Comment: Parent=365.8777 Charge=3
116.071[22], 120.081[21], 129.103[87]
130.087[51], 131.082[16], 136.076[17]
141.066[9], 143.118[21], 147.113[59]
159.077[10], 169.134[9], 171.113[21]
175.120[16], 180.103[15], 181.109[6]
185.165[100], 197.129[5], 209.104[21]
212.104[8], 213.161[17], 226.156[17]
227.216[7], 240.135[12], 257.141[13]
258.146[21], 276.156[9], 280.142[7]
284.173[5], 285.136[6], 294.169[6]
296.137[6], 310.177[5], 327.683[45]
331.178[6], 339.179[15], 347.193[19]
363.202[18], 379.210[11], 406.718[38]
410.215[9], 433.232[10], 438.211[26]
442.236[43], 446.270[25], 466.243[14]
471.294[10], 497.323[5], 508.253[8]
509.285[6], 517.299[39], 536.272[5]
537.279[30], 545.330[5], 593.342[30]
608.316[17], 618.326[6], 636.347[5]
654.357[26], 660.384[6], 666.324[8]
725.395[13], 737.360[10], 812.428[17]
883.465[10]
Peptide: LVASAHAVAEK - very strong
Calculated mass: 1094.6084 Da; Precursor mass error: +2.6 ppm; Bond coverage: 8 of 10; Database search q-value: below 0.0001; Protein match: 3'(2'),5'-bisphosphate nucleotidase 1 isoform X1 (bpnt1, A0ACD6B7E4); Protein positions: 11-21; Species: Danio rerio; Order taken from the database: L1-V2, A7-V8
Ion assignments:
y1 147.113
y2 276.156
y3 347.193
y5 517.299
y6 654.357
y6++ 327.683
y7 725.395
y7++ 363.202
y8 812.428
y8++ 406.718
y9 883.465
y9++ 442.236
b2 213.161
y1-H2O 129.103
y1-NH3 130.087
y2-H2O 258.146
y6-H2O 636.347
y9-H2O++ 433.232
a2 185.165
int(AS-CO) 131.082
int(AS-H2O) 141.066
int(VA-CO) 143.118
int(AS) 159.077
int(VA) 171.113
int(AH-CO) 181.109
int(AH) 209.104
int(AHA) 280.142
int(SAH) 296.137
int(AHAV) 379.210

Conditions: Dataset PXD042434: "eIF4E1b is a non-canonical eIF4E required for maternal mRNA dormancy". The sample was obtained from Danio rerio. Peptides were generated by digestion with trypsin. The data were collected using HCD fragmentation.